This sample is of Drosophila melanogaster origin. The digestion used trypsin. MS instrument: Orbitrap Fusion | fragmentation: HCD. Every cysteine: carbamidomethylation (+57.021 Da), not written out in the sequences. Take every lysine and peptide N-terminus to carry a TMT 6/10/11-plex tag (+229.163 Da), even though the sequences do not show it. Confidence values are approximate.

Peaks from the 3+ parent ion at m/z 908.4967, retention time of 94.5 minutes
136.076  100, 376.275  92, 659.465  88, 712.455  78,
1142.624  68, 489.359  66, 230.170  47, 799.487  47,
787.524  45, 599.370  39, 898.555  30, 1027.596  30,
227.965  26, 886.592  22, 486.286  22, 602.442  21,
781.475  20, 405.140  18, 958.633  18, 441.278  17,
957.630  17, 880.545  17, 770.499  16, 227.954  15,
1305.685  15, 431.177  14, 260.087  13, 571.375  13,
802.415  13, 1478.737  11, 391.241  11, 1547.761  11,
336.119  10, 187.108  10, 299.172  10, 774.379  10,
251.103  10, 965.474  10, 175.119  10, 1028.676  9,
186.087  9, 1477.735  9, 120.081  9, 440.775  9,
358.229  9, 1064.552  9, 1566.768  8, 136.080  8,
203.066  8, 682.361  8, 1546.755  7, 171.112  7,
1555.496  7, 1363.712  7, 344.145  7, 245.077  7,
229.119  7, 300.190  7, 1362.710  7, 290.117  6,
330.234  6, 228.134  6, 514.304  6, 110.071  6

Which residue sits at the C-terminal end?
Lysine, K.

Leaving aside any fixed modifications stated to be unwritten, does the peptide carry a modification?
No modification to report.

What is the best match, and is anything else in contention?
QQLLSVEDYGDSMAAVQGLLK
How sure: 99%
Also possible: -

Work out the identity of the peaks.
mz,ion
136.076,imm(Y)
171.112,int AV
186.087,int QG
187.108,int SV
203.066,int DS
228.134,int VQ
229.119,int VE
230.170,intact tag
245.077,int ED
260.087,int GDS
290.117,int SMA
299.172,int AVQ
300.190,int LSV
330.234,y4^2
336.119,int DYG
344.145,int VED
358.229,b1
376.275,y1
405.140,int DSMA
431.177,int SVED
486.286,b2
489.359,y2
571.375,a3
599.370,b3
602.442,y3
659.465,y4
712.455,b4
770.499,y5-NH3
781.475,b5-H2O
787.524,y5
799.487,b5
880.545,b6-H2O
886.592,y6
898.555,b6
957.630,y7
958.633,y7 iso1
1027.596,b7
1142.624,b8
1305.685,b9
1362.710,b10
1363.712,b10 iso1
1477.735,b11
1478.737,b11 iso1
1546.755,b12-H2O
1547.761,b12-H2O iso1

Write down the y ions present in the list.
y1, y2, y3, y4, y5, y6 and y7.

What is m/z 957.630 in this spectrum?
The annotation at m/z 957.630 is y7, which stands for the last 7 residues (AVQGLLK), charge 1+.